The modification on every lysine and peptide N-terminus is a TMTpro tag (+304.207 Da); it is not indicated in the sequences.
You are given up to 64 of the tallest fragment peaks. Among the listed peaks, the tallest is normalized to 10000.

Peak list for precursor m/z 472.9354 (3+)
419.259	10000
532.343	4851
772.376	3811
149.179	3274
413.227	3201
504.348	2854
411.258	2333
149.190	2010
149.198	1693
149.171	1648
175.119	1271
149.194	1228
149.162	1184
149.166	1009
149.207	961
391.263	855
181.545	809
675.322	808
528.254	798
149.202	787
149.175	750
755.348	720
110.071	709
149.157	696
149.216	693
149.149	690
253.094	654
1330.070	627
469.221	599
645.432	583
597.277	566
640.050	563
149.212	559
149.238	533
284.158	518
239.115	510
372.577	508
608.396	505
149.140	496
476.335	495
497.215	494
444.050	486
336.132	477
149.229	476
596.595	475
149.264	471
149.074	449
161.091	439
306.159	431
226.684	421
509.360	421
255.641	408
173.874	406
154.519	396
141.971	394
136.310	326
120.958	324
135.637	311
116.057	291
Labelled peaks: {"y1 +R": 175.119, "y3 +HT": 413.227, "y4 +D": 528.254, "y5 +F": 675.322, "y6 +P": 772.376, "b1 +N": 419.259, "b2 +I": 532.343, "b3 +L": 645.432, "y6-NH3": 755.348, "a1": 391.263, "a2": 504.348, "int. HT": 239.115, "int. DH": 253.094, "int. PFDH": 497.215, "H immonium": 110.071}
Call: NILPFDHTR (prob. 0.99)
Molecular formula: C58[13C]7H102N16[15N]2O17 | Theoretical neutral mass: 1415.7846 Da | Explained intensity: 49% | Protein match: Tyrosine-protein phosphatase non-receptor type 11 (Ptpn11, P35235) | Residues: 281-289 | Organism: Mus musculus | Measured neutral mass: 1415.784 Da

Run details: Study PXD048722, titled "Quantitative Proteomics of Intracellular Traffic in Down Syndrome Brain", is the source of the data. Origin (species): Mus musculus. Recorded for this sample: strain: Ts65Dn x B6C3F1 offspring; material: cerebral cortex synaptic fraction; extract: Triton-insoluble synaptic fraction. Peptides were generated by digestion with trypsin. Data acquired on Orbitrap Fusion.